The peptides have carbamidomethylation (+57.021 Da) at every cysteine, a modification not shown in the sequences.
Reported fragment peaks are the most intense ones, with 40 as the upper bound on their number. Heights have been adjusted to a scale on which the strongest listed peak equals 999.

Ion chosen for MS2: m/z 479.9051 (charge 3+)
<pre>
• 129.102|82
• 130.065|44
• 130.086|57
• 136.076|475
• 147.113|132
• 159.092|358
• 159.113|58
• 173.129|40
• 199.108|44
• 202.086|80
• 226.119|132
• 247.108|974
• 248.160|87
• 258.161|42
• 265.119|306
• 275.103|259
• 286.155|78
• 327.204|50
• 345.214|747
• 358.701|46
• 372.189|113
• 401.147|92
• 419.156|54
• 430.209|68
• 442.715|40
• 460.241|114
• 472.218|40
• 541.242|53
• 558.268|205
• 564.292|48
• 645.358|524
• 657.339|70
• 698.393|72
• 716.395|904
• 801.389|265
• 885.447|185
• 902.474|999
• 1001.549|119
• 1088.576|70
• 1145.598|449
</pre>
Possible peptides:
  EYGSVWAGKDPTK 99%
Modifications: none | Chemical formula: C65H96N16O21 | Precursor mass error: -0.1 ppm | Explained intensity: 74% | Backbone bonds with an ion: 10 of 12 | From protein: Staphylococcal nuclease domain-containing protein 1 (LOC113498757, A0A7E5W287) | Species: Trichoplusia ni | Observed mass: 1436.693 Da
Peaks accounted for: 129.102 = y1-H2O, 130.086 = y1-NH3, 136.076 = Y immonium, 147.113 = y1, 159.092 = W immonium, 199.108 = int(PT), 248.160 = y2, 265.119 = a2, 275.103 = b2-H2O, 286.155 = y5-NH3^2+, 327.204 = y3-H2O, 345.214 = y3, 358.701 = y7^2+, 372.189 = int(AGKD), 419.156 = b4-H2O, 430.209 = int(GSVW), 460.241 = y4, 564.292 = y11-H2O^2+, 645.358 = y6, 716.395 = y7, 885.447 = y8-NH3, 902.474 = y8, 1001.549 = y9, 1088.576 = y10, 1145.598 = y11

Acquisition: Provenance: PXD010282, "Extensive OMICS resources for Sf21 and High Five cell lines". Species in the dataset: Spodoptera frugiperda and Trichoplusia ni. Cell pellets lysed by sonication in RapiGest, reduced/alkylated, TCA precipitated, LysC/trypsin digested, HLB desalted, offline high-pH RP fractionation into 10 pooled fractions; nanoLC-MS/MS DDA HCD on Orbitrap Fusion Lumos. Sample conditions: strain: High Five; material: cells; extract: tryptic peptides, high pH reversed-phase prefractionated; method: MaxQuant Andromeda peak list, HCD FTMS. Cleaved with trypsin. Where isotope peaks gave a fragment's charge, it was converted to its singly charged m/z.